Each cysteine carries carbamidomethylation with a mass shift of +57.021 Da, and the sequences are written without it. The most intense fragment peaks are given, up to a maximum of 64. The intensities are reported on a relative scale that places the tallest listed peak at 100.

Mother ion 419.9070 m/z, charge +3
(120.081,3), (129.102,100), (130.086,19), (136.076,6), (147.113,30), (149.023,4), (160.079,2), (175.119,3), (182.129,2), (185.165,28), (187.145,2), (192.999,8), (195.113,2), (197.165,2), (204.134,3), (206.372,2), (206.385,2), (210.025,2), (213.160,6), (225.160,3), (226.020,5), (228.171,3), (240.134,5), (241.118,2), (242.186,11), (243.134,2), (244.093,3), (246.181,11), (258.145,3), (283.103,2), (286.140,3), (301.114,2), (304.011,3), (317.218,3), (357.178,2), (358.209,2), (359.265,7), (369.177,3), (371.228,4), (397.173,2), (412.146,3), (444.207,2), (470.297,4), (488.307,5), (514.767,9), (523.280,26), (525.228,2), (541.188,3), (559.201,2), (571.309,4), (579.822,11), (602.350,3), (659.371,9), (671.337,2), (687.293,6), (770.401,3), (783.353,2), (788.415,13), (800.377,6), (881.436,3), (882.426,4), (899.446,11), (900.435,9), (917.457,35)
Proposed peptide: VLKEEGNELVK - 0.99
Modified residues: none | Chemical formula: C55H96N14O19 | Calculated mass: 1256.6976 Da | Error: +1.2 ppm | Bonds covered: 10 of 10 | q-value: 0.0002 | Protein match: Mitochondrial import receptor subunit TOM34 (TOMM34, Q15785) | Protein's organism: Homo sapiens | Neutral mass: 1256.699 Da | Residues the ladder does not order: none
Matched peaks:
(120.081,3) ?, (129.102,100) y(1)-H2O, (130.086,19) y(1)-NH3, (136.076,6) ?, (147.113,30) y(1), (149.023,4) ?, (160.079,2) ?, (175.119,3) ?, (182.129,2) ?, (185.165,28) a(2), (187.145,2) ?, (192.999,8) ?, (195.113,2) ?, (197.165,2) ?, (204.134,3) ?, (206.372,2) ?, (206.385,2) ?, (210.025,2) ?, (213.160,6) b(2), (225.160,3) ?, (226.020,5) ?, (228.171,3) y(2)-H2O, (240.134,5) int(KE-H2O), (241.118,2) ?, (242.186,11) int(LK), (243.134,2) int(EL), (244.093,3) int(NE), (246.181,11) y(2), (258.145,3) int(KE), (283.103,2) int(EGN-H2O), (286.140,3) ?, (301.114,2) int(EGN), (304.011,3) ?, (317.218,3) ?, (357.178,2) int(NEL), (358.209,2) ?, (359.265,7) y(3), (369.177,3) ?, (371.228,4) int(LKE), (397.173,2) ?, (412.146,3) ?, (444.207,2) int(KEEG), (470.297,4) b(4), (488.307,5) y(4), (514.767,9) y(9)-NH3^2+, (523.280,26) y(9)^2+, (525.228,2) ?, (541.188,3) ?, (559.201,2) ?, (571.309,4) y(10)-NH3^2+, (579.822,11) y(10)^2+, (602.350,3) y(5), (659.371,9) y(6), (671.337,2) ?, (687.293,6) ?, (770.401,3) b(7), (783.353,2) ?, (788.415,13) y(7), (800.377,6) ?, (881.436,3) b(8)-H2O, (882.426,4) b(8)-NH3, (899.446,11) b(8), (900.435,9) y(8)-NH3, (917.457,35) y(8)

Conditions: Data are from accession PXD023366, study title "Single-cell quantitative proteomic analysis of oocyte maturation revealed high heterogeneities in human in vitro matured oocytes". Species of origin: Homo sapiens. The digesting enzyme was trypsin. MS instrument: Q Exactive HF | fragmentation: HCD.